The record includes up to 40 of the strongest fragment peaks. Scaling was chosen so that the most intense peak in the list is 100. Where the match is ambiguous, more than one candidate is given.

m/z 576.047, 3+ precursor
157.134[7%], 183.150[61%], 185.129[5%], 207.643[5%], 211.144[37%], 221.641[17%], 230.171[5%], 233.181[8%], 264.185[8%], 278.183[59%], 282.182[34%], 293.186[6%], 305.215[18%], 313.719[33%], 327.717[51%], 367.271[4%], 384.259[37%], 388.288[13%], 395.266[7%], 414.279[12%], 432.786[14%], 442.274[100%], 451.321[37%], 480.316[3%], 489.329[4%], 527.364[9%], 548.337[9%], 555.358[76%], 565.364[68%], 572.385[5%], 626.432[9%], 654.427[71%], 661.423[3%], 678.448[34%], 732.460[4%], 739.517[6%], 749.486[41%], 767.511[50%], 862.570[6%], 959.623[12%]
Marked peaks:
442.274	b1
555.358	b2
654.427	b3
565.364	y2
183.150	LP-CO internal
278.183	b2^2
327.717	b3^2
767.511	b4
749.486	y4
451.321	y1
211.144	LP internal
384.259	b4^2
282.182	PIA internal
678.448	y3
305.215	whole tag
221.641	b1^2
432.786	b5^2
414.279	a1
959.623	y6
626.432	a3
548.337	y2-NH3
527.364	a2
157.134	IA-CO internal
395.266	LPIA internal
862.570	y5
739.517	a4
572.385	b8-H2O^2
185.129	IA internal
489.329	b6^2
732.460	y4-NH3
480.316	y6^2
661.423	y3-NH3
Ranked matches: {"(+304.21)-HLVLPIALNK(+304.21)": "99%"}
Monoisotopic mass: 1725.1162 Da | Backbone bonds with an ion: 9 of 9 | Source protein: Integrator complex subunit 14 (INTS14, Q96SY0) | Protein's organism: Homo sapiens | Precursor neutral mass: 1725.119 Da

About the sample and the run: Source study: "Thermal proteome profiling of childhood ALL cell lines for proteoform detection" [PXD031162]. The analysed material came from Homo sapiens. Sample conditions: material: cells; health: childhood B cell precursor acute lymphoblastic leukemia; extract: soluble protein after heat treatment; fraction: 56. Digestion protease: trypsin. The peptide ions were fragmented by HCD; the mass spectrometer was Q Exactive HF.